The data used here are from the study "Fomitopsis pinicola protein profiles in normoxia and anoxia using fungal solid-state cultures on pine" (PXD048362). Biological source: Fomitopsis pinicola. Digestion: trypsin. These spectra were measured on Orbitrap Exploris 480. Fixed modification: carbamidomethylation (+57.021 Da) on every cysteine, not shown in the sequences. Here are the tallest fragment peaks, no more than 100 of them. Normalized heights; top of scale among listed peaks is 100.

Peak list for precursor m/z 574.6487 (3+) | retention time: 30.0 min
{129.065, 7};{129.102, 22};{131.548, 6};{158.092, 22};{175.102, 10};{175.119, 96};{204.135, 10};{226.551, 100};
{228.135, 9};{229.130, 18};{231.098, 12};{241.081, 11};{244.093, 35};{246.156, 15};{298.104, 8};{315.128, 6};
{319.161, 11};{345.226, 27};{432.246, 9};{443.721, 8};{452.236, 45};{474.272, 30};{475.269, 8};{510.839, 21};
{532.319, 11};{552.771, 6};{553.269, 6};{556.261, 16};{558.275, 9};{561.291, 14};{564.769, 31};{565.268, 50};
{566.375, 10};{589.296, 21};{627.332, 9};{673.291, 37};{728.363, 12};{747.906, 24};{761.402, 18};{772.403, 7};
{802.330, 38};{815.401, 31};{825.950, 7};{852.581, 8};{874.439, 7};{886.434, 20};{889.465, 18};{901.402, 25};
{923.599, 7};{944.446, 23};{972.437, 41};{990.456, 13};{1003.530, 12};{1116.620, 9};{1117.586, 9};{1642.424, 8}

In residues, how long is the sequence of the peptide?
16 residues in total.

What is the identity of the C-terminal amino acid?
That is arginine (R).

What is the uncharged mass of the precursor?
(m/z − 1.00728) × 3 = 1720.924 Da.

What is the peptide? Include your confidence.
AGVAGLHIEDQVQTKR (0.99)

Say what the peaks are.
m/z 175.119: y1
m/z 532.319: y4
m/z 1003.530: y8
m/z 1116.620: y9
m/z 627.332: y10 2+
m/z 747.906: y13 2+
m/z 825.950: y15 2+
m/z 129.065: b2
m/z 228.135: b3
m/z 158.092: y1-NH3